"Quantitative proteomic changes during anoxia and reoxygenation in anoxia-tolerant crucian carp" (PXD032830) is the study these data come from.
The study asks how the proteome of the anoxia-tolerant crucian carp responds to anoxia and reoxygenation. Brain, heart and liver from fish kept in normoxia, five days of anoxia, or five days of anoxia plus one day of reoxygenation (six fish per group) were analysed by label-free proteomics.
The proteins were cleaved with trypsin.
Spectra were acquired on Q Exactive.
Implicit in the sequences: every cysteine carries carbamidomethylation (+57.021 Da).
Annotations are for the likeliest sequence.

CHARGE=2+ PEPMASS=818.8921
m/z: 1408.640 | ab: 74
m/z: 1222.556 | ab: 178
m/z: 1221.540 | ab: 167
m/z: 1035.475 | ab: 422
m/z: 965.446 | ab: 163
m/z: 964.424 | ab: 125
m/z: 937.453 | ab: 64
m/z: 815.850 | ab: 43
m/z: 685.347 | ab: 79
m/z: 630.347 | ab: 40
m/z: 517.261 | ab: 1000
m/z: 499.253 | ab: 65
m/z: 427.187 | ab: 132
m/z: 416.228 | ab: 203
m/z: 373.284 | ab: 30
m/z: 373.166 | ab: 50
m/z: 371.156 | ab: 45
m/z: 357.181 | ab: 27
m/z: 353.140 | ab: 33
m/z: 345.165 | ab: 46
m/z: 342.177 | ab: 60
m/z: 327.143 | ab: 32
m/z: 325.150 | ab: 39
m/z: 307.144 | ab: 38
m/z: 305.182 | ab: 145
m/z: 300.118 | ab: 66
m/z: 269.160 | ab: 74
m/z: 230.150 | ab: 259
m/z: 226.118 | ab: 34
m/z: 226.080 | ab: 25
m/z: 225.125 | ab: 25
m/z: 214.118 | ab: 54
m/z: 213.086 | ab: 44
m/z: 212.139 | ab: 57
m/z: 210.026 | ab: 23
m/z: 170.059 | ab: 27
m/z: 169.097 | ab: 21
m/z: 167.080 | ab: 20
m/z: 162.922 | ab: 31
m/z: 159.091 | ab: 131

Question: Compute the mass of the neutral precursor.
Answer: 1635.770 Da, i.e. (m/z − 1.00728) × 2.

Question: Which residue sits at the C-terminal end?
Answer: Lysine (K)

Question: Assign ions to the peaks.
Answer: 159.091 is imm. W, 212.139 is b2-H2O, 213.086 is int. PD, 230.150 is b2, 300.118 is int. PDS, 305.182 is y3, 371.156 is int. PDSA, 373.166 is int. WW, 416.228 is b3, 499.253 is y5-H2O, 517.261 is y5, 630.347 is y6, 1035.475 is y10, 1221.540 is y11

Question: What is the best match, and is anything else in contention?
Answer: TKWWASSCIPDSAK [99%]